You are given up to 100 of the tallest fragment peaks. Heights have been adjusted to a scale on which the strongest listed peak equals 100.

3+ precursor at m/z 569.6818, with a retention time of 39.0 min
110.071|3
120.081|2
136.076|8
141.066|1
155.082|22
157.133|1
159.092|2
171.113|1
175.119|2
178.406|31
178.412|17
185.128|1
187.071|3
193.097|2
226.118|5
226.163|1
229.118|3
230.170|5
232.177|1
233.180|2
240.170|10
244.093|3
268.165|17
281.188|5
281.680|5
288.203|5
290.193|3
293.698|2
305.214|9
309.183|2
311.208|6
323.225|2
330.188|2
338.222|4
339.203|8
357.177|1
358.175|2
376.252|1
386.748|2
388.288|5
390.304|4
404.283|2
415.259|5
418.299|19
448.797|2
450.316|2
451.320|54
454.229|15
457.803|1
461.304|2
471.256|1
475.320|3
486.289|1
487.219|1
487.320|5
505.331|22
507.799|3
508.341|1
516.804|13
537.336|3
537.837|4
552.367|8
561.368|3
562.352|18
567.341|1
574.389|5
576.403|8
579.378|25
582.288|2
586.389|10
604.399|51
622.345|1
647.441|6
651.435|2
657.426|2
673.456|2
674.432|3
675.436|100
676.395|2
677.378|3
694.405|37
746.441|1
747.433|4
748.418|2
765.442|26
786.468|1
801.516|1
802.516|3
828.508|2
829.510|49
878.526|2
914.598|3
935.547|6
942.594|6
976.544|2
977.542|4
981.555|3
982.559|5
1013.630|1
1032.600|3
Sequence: (tmtpro)-ISVAPGLADQK(tmtpro)
Match probability: 99%
Alternatives: none found
Mods: a TMTpro tag on the N-terminus and a TMTpro tag on K11
Formula: C64[13C]14H133N15[15N]4O22
Explained intensity: 75%
Peak identities: 675.436 b4, 451.320 y1, 604.399 b3, 829.510 b6, 694.405 y3, 765.442 y4, 579.378 y2, 155.082 internal-PG, 505.331 b2, 418.299 b1, 562.352 y2-NH3, 268.165 internal-VAP, 454.229 internal-PGLAD, 516.804 y7(2+), 586.389 b3-H2O, 305.214 cleaved tag, 576.403 a3, 339.203 internal-APGL, 647.441 a4, 942.594 b7, 935.547 y6, 226.118 internal-APG, 281.680 y2-NH3(2+), 487.320 b2-H2O, 390.304 a1, 747.433 y4-H2O, 561.368 y2-H2O, 507.799 y7-H2O(2+), 1032.600 y7, 290.193 y2(2+), 914.598 a7, 677.378 y3-NH3, 187.071 internal-AD, 244.093 internal-DQ, 582.288 internal-PGLADQ, 878.526 y5, 676.395 y3-H2O, 657.426 b4-H2O, 748.418 y4-NH3, 1013.630 b8, 171.113 internal-VA, 157.133 internal-LA-CO, 357.177 internal-GLAD, 801.516 a6, 185.128 internal-LA, 226.163 y1(2+)

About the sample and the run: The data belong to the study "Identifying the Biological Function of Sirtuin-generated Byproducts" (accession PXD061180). Origin (species): Homo sapiens. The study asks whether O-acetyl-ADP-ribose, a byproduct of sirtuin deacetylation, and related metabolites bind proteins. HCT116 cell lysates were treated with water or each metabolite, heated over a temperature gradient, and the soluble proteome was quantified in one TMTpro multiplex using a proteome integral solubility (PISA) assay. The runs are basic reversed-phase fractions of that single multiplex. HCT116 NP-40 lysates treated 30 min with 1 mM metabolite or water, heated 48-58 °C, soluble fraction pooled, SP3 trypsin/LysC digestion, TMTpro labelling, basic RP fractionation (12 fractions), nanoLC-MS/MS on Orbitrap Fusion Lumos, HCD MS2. Recorded for this sample: strain: HCT116; material: cell lysate; extract: soluble fraction after 48-58 °C heat gradient; multiplexed treatments: water control, O-acetyl-ADP-ribose, ADP-ribose, nicotinamide, NAD, AMP (1 mM each). The sample was digested using trypsin. MS/MS on Orbitrap Fusion Lumos, fragmentation by HCD.